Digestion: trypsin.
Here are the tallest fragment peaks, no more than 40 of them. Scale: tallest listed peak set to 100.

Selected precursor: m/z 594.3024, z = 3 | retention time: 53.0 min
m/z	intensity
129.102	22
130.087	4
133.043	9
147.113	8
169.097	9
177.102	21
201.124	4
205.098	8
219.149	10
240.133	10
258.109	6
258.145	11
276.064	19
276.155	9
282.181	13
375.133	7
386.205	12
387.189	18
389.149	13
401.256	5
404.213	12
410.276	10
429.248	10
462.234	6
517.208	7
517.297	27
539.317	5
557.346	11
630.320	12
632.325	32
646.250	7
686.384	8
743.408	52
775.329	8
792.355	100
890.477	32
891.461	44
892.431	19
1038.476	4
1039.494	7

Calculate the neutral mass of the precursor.
1779.885 Da. Working: subtract the proton mass 1.00728 from the m/z, then multiply by 3.

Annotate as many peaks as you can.
y1: 147.11
y2: 276.16
y3: 404.21
y4: 517.30
y5: 632.33
y6: 792.36
b2: 205.10
b4: 462.23
b6: 630.32
b7: 743.41
b8: 890.48
y1-H2O: 129.10
y1-NH3: 130.09
y2-H2O: 258.15
y3-H2O: 386.21
y3-NH3: 387.19
y6-NH3: 775.33
a2: 177.10
PA internal: 169.10
QE internal: 258.11
C[Carbamidomethyl]D internal: 276.06
PAL internal: 282.18
VC[Carbamidomethyl]D internal: 375.13
C[Carbamidomethyl]DI internal: 389.15
KPAL internal: 410.28
PALF internal: 429.25
C[Carbamidomethyl]DIQ internal: 517.21
imm C(cam): 133.04

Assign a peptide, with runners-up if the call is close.
GFEKPALFVC[Carbamidomethyl]DIQEK
Probability correct: 99%

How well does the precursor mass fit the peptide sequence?
The calculated value is m/z 594.3028, and the resulting error is -0.7 ppm.